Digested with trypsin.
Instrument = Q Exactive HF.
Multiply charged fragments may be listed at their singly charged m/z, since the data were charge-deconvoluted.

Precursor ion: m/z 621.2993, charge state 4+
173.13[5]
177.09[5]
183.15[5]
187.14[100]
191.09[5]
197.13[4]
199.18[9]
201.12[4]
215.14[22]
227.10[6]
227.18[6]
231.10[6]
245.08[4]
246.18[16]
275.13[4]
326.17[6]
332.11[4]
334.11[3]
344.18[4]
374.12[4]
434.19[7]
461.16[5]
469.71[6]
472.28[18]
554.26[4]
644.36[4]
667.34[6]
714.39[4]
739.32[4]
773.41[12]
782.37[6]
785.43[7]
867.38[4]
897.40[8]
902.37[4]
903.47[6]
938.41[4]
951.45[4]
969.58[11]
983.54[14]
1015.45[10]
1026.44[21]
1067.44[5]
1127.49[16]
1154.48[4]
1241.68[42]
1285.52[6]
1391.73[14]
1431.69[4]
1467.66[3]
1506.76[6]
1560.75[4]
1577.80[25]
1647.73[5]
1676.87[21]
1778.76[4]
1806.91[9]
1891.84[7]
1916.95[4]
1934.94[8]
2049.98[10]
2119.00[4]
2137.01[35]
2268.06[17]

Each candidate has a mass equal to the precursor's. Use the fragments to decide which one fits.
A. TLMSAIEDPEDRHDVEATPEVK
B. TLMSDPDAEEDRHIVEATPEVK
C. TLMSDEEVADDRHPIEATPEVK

Candidate C. The counts of b and y ions that match are 8 for A, 9 for B and 14 for C.

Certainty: high, 99%
Assigned peaks: 246.18 (y2), 472.28 (y4), 644.36 (y6), 773.41 (y7), 983.54 (y9), 1391.73 (y12), 1506.76 (y13), 1577.80 (y14), 1676.87 (y15), 1934.94 (y17), 2049.98 (y18), 2137.01 (y19), 2268.06 (y20), 215.14 (b2), 1916.95 (y17-H2O), 2119.00 (y19-H2O), 197.13 (b2-H2O), 187.14 (a2), 227.10 (PE internal), 245.08 (DE internal), 326.17 (PEV internal), 332.11 (SDE internal), 334.11 (MSD internal), 374.12 (DEE internal), 461.16 (SDEE internal)